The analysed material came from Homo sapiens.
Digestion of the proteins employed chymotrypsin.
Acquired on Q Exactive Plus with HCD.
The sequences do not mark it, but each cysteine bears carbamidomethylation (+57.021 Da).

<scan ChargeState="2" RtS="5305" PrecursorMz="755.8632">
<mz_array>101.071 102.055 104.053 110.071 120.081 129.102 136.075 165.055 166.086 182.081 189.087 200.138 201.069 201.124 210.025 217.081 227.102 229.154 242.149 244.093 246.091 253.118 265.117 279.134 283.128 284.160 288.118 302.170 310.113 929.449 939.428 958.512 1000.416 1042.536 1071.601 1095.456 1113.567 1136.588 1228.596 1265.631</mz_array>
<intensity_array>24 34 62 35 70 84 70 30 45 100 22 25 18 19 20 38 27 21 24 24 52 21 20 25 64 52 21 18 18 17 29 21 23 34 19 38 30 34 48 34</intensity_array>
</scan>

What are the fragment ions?
182.081  y(1) +Y
283.128  y(2) +T
1136.588  y(10)
1265.631  y(11) +E
246.091  b(2) +MN
929.449  b(8)
1042.536  b(9) +L
1113.567  b(10) +A
1228.596  b(11) +D
265.117  y(2)-H2O
189.087  internal DT-CO
217.081  internal DT
244.093  internal NE
288.118  internal ADT
102.055  immonium E
104.053  immonium M
136.075  immonium Y

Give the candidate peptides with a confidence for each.
MNEGELRVLADTY
ID confidence: high, 99%

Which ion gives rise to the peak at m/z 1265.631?
The identity of the m/z 1265.631 peak is y(11): the last 11 residues (EGELRVLADTY), charge 1+.

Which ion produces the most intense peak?
m/z 182.081 is y(1): the last residue (Y), charge 1+.

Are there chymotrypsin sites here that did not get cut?
The chain stayed uncut after L6 and L9, which makes 2.